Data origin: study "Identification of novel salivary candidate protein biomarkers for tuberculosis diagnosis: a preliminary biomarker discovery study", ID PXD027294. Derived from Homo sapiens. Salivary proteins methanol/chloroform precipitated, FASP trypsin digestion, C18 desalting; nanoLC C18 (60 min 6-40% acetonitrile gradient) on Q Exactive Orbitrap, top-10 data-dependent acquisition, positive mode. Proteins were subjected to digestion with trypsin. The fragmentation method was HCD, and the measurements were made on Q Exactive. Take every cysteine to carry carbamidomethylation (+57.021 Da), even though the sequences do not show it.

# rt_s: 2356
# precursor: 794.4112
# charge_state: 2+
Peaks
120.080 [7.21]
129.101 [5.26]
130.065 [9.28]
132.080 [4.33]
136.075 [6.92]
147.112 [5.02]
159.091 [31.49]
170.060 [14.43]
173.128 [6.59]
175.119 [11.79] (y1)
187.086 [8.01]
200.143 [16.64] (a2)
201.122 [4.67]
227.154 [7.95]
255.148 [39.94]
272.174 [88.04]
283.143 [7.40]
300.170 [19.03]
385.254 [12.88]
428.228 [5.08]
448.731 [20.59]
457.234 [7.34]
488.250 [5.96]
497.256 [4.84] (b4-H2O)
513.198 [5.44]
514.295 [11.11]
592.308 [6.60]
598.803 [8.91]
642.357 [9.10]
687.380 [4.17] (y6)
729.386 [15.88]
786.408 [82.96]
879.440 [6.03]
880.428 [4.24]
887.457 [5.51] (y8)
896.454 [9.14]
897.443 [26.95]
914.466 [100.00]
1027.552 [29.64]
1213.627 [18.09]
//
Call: NLRMSVEADINGLR, weak or WLDKDKDDGQLVR, very weak
More than one peptide fits the precursor and some of the fragments.